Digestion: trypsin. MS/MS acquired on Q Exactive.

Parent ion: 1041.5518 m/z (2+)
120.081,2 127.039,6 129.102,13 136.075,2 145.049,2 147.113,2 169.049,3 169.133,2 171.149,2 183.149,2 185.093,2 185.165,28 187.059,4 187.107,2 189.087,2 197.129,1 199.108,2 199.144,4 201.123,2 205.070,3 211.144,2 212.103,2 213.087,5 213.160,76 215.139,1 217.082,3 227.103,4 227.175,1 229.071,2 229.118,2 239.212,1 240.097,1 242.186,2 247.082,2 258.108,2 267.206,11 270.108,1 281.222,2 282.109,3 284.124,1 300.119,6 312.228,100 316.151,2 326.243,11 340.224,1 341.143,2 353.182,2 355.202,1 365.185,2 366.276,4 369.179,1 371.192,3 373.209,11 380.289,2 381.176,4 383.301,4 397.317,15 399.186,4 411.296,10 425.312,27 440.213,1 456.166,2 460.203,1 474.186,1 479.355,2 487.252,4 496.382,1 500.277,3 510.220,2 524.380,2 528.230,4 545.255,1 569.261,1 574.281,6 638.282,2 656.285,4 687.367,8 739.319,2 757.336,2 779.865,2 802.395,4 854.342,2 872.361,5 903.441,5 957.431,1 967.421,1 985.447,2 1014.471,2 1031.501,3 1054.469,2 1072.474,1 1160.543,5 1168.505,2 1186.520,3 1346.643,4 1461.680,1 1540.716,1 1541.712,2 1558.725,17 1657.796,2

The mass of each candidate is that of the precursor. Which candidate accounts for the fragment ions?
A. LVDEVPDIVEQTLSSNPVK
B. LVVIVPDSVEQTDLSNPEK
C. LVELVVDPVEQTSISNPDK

LVVIVPDSVEQTDLSNPEK, candidate B. Ion matches (b and y): 2 for A, 18 for B and 2 for C.

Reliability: 99%
Peak assignments: 129.102 = y1-H2O | 147.113 = y1 | 169.133 = int. VP-CO | 171.149 = int. VV-CO | 185.093 = int. PD-CO | 185.165 = a2 | 187.107 = int. SV | 189.087 = int. TD-CO | 197.129 = int. VP | 199.108 = int. PE-CO | 199.144 = int. VV | 201.123 = int. LS | 212.103 = int. NP | 213.087 = int. PD | 213.160 = b2 | 217.082 = int. TD | 227.103 = int. PE | 229.118 = int. VE | 240.097 = int. EQ-H2O | 258.108 = int. EQ | 282.109 = int. PDS-H2O | 300.119 = int. PDS | 312.228 = b3 | 316.151 = int. SVE | 341.143 = int. NPE | 355.202 = y3-H2O | 373.209 = y3 | 397.317 = a4 | 399.186 = int. VPDS | 411.296 = int. VVIV | 425.312 = b4 | 474.186 = int. EQTD | 487.252 = y4 | 496.382 = a5 | 524.380 = b5 | 528.230 = int. PDSVE | 574.281 = y5 | 656.285 = int. PDSVEQ | 687.367 = y6 | 779.865 = y14^2 | 802.395 = y7 | 903.441 = y8 | 1014.471 = y9-NH3 | 1031.501 = y9 | 1160.543 = y10 | 1346.643 = y12 | 1461.680 = y13 | 1540.716 = y14-H2O | 1541.712 = y14-H2O+i | 1558.725 = y14 | 1657.796 = y15